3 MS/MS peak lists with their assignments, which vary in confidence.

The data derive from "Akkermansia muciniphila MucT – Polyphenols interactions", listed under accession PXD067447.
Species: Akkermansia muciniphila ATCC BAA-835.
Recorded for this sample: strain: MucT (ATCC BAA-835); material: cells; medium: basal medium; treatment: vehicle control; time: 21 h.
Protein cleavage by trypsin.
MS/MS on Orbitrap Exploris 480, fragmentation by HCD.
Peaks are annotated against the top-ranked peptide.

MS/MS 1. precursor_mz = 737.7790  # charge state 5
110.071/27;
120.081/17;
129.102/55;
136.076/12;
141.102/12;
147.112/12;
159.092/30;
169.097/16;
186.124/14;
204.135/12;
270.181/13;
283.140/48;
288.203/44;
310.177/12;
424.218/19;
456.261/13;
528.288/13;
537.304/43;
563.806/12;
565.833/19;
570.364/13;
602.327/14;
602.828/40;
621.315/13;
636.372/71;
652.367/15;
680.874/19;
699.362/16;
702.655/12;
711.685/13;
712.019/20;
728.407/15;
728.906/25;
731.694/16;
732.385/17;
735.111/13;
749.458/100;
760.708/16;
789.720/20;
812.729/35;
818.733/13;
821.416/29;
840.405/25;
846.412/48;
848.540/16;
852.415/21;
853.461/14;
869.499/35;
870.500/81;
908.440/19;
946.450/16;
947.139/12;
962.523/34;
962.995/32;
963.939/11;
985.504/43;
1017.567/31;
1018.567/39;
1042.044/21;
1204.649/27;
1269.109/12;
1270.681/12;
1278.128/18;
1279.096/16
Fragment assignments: {"y1 +K": 147.11, "y2 +Y": 310.18, "y3 +N": 424.22, "y4 +L": 537.30, "y5 +V": 636.37, "y6 +L": 749.46, "y7 +V": 848.54, "y10++ +PAN": 565.83, "b9++": 528.29, "b10++ +A": 563.81, "b11++ +D": 621.32, "b13++ +GV": 699.36, "b19+++": 711.69, "b20+++ +F": 760.71, "b21+++ +S": 789.72, "b22+++ +S": 818.73, "b23++ +T": 1278.13, "b23+++": 852.42, "b25+++ +PA": 908.44, "b26+++ +N": 946.45, "y1-H2O": 129.10, "b23-H2O++": 1269.11, "PAN internal": 283.14, "immonium H": 110.07, "immonium F": 120.08, "immonium Y": 136.08, "b19+++ M+1": 712.02}
Potential peptides: {"DGIHKVNYKADGVTYDREAFSSTPANVLVLNYK": "almost certain"}
Calculated monoisotopic mass: 3683.8584 Da | Precursor error: +0.1 ppm | Observed mass: 3683.859 Da | Residues whose order the peaks leave open: D1-K9, G12-V13, T14-A19, P24-A25

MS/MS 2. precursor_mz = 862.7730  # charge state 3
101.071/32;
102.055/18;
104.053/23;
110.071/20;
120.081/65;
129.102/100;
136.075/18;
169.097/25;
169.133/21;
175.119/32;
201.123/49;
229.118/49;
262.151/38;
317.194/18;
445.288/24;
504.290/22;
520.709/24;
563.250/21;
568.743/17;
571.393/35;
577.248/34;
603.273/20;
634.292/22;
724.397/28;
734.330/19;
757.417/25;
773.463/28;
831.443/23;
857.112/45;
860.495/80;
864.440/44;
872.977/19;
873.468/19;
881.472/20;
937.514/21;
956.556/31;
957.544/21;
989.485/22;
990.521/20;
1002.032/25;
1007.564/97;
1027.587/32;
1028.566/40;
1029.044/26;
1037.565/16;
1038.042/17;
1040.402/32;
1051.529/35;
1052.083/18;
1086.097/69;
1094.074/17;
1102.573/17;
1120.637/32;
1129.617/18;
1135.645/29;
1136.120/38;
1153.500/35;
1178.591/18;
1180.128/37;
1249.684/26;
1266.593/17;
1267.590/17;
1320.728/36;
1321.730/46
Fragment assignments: {"y1 +R": 175.12, "y3 +AA": 317.19, "y4 +K": 445.29, "y7 +NTI": 773.46, "y8 +S": 860.50, "y9 +F": 1007.56, "y9++": 504.29, "y11 +EL": 1249.68, "y12 +A": 1320.73, "b9": 1040.40, "b9++": 520.71, "b10 +L": 1153.50, "b10++": 577.25, "b10-NH3++": 568.74, "a1": 102.06, "immonium Q": 101.07, "immonium M": 104.05, "immonium H": 110.07, "immonium F": 120.08, "y12 M+1": 1321.73}
Potential peptides: {"EDGVMHDQQLIAELFSNTIKAAR": "about even", "EDGVMHDQQIIAELFSNTIKAAR": "about even"}
Observed mass: 2585.297 Da

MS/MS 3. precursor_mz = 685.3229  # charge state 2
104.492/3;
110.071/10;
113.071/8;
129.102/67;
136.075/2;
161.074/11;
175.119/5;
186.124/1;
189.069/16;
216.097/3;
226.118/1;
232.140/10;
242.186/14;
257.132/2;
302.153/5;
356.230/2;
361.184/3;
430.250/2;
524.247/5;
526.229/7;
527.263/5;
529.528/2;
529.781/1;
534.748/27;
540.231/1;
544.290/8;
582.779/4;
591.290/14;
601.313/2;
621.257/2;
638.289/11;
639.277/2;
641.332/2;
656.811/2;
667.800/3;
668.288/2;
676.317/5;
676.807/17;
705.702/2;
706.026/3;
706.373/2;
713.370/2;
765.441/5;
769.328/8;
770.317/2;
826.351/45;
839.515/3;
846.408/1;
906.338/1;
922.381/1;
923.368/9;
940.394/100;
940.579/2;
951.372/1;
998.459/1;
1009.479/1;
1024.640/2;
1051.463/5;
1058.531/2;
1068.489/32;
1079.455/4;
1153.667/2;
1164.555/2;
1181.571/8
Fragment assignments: {"y1 +R": 175.12, "y2 +G": 232.14, "y3 +E": 361.18, "y4 +Y": 524.25, "y5 +N": 638.29, "y6 +M": 769.33, "y7 +G": 826.35, "y8 +N": 940.39, "y9 +K": 1068.49, "y9++": 534.75, "y10 +L": 1181.57, "y10++": 591.29, "y11++ +M": 656.81, "b2 +GM": 189.07, "b3 +L": 302.15, "b4 +K": 430.25, "b5 +N": 544.29, "b6 +G": 601.31, "y5-NH3": 621.26, "y8-H2O": 922.38, "y8-NH3": 923.37, "y9-NH3": 1051.46, "y10-NH3": 1164.56, "y10-NH3++": 582.78, "b5-NH3": 527.26, "a2": 161.07, "parent-H2O++": 676.32, "parent-NH3++": 676.81, "LK internal": 242.19, "LKN internal": 356.23, "immonium Y": 136.08}
Potential peptides: {"GMLKNGMNYEGR": "almost certain"}
Calculated monoisotopic mass: 1368.6278 Da | Precursor error: +2.5 ppm | Observed mass: 1368.631 Da | Residues whose order the peaks leave open: none